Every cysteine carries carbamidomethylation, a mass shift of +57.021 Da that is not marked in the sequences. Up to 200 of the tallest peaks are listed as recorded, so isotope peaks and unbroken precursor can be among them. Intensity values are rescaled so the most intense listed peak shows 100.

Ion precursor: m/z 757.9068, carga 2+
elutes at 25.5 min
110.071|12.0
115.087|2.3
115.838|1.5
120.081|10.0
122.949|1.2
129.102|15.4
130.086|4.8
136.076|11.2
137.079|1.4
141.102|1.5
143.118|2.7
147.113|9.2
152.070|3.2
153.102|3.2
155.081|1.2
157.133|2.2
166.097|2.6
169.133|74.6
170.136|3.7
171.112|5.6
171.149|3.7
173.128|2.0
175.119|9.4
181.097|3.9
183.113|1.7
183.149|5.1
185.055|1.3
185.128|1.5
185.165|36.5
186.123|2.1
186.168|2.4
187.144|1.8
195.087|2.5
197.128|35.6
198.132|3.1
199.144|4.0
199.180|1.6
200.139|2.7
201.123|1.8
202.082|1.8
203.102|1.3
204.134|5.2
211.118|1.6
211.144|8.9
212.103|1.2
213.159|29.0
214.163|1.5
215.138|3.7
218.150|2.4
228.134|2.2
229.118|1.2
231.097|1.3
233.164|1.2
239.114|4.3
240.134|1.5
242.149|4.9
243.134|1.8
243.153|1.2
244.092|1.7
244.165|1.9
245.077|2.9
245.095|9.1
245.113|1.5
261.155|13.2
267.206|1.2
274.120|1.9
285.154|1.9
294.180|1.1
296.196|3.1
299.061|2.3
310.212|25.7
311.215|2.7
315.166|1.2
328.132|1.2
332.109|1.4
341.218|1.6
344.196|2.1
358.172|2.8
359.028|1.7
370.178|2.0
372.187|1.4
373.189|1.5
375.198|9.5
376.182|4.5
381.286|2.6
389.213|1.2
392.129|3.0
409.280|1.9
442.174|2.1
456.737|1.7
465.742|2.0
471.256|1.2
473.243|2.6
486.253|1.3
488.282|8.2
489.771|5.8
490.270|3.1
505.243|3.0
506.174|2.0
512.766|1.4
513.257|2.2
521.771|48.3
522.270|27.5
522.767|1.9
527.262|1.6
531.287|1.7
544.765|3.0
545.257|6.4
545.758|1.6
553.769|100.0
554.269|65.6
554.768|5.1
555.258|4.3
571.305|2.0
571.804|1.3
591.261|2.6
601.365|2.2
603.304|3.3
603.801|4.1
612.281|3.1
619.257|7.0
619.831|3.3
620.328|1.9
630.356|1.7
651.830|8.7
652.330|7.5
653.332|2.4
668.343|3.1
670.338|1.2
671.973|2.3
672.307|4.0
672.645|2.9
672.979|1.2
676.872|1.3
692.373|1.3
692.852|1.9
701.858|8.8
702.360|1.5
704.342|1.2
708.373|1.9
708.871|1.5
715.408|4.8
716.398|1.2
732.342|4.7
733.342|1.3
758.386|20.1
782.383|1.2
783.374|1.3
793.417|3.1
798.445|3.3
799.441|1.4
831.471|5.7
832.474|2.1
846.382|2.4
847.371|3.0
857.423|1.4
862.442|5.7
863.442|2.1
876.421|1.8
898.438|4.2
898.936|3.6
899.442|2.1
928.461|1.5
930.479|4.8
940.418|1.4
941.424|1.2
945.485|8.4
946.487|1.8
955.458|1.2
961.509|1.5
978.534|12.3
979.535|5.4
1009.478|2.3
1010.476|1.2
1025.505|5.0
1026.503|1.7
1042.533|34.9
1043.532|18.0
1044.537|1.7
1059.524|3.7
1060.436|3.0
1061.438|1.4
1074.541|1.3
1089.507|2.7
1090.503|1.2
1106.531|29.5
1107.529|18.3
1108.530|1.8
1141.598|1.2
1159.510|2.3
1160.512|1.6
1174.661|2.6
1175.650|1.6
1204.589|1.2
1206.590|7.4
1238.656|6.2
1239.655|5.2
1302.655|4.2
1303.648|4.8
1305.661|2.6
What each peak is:
147.113,y1
204.134,y2
261.155,y3
375.198,y4
488.282,y5
601.365,y6
715.408,y7
862.442,y8
1009.478,y9
505.243,y9^2
1106.531,y10
553.769,y10^2
603.304,y11^2
1302.655,y12
651.830,y12^2
708.373,y13^2
213.159,b2
310.212,b3
409.280,b4
129.102,y1-18
130.086,y1-17
186.123,y2-18
358.172,y4-17
471.256,y5-17
798.445,y8-64
945.485,y9-64
473.243,y9-64^2
1042.533,y10-64
1089.507,y10-17
521.771,y10-64^2
545.257,y10-17^2
1141.598,y11-64
571.305,y11-64^2
1238.656,y12-64
619.831,y12-64^2
185.165,a2
381.286,a4
285.154,int(ING)
294.180,int(PVP)
341.218,int(NII)
392.129,int(PM[Oxidation]M[Oxidation])
506.174,int(PM[Oxidation]M[Oxidation]N)
619.257,int(PM[Oxidation]M[Oxidation]NI)
732.342,int(PM[Oxidation]M[Oxidation]NII)
186.168,a2 M+1
214.163,b2 M+1
311.215,b3 M+1
522.270,y10-64^2 M+1
522.767,y10-64^2 M+2
545.758,y10-17^2 M+1
554.269,y10^2 M+1
554.768,y10^2 M+2
571.804,y11-64^2 M+1
603.801,y11^2 M+1
620.328,y12-64^2 M+1
652.330,y12^2 M+1
708.871,y13^2 M+1
733.342,int(PM[Oxidation]M[Oxidation]NII) M+1
799.441,y8-64 M+1
863.442,y8 M+1
946.487,y9-64 M+1
1010.476,y9 M+1
1043.532,y10-64 M+1
1044.537,y10-64 M+2
1090.503,y10-17 M+1
1107.529,y10 M+1
1108.530,y10 M+2
1239.655,y12-64 M+1
1303.648,y12 M+1
Interpretation: VLPVPM[Oxidation]M[Oxidation]NIINGGK
Reliability: moderate
Not ruled out: VLPVPM[Oxidation]M[Oxidation]NILNGGK (very low)
Precursor neutral mass: 1513.799 Da

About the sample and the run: Conditions of this sample: organism: SEM1b microbial consortium (Ruminiclostridium thermocellum, Coprothermobacter proteolyticus, Methanothermobacter thermautotrophicus and others); material: cells from culture; medium: spruce cellulose medium; time: 13 h. The proteins underwent trypsin digestion. The mass spectrometer used was Q Exactive, with HCD as the fragmentation method.